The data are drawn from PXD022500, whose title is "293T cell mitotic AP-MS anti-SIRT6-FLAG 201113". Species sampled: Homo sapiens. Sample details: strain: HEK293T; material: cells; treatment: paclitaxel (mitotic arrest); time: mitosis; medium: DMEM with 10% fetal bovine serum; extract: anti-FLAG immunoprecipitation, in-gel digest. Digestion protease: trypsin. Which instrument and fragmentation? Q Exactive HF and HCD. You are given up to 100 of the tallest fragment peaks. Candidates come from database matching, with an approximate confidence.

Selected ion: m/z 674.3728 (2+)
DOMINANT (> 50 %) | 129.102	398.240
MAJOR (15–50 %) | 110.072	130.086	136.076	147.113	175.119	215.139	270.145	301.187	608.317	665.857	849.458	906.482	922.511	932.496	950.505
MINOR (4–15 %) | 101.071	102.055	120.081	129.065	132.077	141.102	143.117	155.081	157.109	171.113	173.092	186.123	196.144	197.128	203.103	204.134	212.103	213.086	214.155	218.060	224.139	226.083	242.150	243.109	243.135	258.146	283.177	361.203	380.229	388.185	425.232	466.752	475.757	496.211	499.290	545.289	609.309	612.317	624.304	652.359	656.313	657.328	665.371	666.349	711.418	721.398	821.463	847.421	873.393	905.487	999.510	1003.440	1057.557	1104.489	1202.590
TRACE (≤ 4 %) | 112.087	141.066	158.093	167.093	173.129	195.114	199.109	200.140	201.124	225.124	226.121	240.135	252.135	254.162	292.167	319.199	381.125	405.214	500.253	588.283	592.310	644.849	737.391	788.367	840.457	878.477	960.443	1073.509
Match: RPAGPELQTPPGK
P(correct): 0.99
PTMs: none; Elemental formula: C59H98N18O18; Calculated monoisotopic mass: 1346.7306 Da; Explained intensity: 55%; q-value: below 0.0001; Measured neutral mass: 1346.731 Da; Stretches of unproven order: R1-P2, A3-E6
Ion assignments: 147.113 is y1; 204.134 is y2; 301.187 is y3; 398.240 is y4; 499.290 is y5; 254.162 is b2; 608.317 is b6; 721.398 is b7; 361.203 is b7++; 849.458 is b8; 425.232 is b8++; 950.505 is b9; 475.757 is b9++; 129.102 is y1-H2O; 130.086 is y1-NH3; 186.123 is y2-H2O; 283.177 is y3-H2O; 380.229 is y4-H2O; 932.496 is b9-H2O; 466.752 is b9-H2O++; 592.310 is b12-H2O++; 821.463 is a8; 922.511 is a9; 665.371 is precursor-H2O++; 665.857 is precursor-NH3++; 226.121 is internal-PAG; 252.135 is internal-PPG; 666.349 is internal-PELQTP; 101.071 is Imm-Q; 102.055 is Imm-E; 112.087 is Imm-R-NH3